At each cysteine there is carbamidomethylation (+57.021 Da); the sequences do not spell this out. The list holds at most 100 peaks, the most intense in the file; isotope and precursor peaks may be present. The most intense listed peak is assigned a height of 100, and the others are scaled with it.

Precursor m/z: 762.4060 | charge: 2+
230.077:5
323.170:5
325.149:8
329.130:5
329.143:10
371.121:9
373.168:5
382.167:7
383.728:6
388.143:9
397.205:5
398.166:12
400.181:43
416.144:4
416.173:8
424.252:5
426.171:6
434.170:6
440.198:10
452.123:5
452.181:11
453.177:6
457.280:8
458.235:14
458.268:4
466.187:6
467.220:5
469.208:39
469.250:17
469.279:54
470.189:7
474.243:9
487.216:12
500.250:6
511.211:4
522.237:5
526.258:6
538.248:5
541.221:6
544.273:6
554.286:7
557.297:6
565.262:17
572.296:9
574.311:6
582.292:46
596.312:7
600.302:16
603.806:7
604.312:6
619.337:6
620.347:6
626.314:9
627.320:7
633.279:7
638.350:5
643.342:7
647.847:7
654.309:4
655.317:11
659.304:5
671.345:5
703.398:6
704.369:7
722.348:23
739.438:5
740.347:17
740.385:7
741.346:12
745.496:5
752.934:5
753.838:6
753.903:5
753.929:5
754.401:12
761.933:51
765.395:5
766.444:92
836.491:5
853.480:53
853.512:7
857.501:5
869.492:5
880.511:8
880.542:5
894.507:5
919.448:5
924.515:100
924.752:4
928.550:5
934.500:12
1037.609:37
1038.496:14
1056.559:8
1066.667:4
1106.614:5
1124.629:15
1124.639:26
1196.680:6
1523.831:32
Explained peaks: 230.08 = internal DN; 323.17 = internal PGPA; 329.14 = b3; 382.17 = b4-H2O; 383.73 = y8++; 400.18 = b4; 469.21 = b5-H2O; 469.28 = y5; 470.19 = b5-NH3; 487.22 = b5; 582.29 = b6-H2O; 600.30 = b6; 643.34 = a7; 654.31 = b7-NH3; 671.35 = b7; 704.37 = y15-NH3++; 740.35 = b8-H2O; 741.35 = b8-H2O iso1; 753.90 = precursor-NH3++; 766.44 = y8; 853.48 = y9; 924.52 = y10; 1037.61 = y11; 1038.50 = b11-NH3; 1106.61 = y12-H2O; 1124.63 = y12
Peptide matches: {"VDNASIASPVTPGPAK": "90%"}
Mods: none | Molecular formula: C66H110N18O23 | Error: -1.1 ppm | Explained intensity: 50% | Source protein: LysM domain protein (BruAb1_0463, Q57ES6)

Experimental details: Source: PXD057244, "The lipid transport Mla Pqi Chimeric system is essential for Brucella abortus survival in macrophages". Organism(s): Brucella abortus. The sample: material: cell lysate; extract: Strep-tag affinity pull-down of MpcA (MagStrep XT beads). Proteolysis was carried out with trypsin. Measured on timsTOF Pro.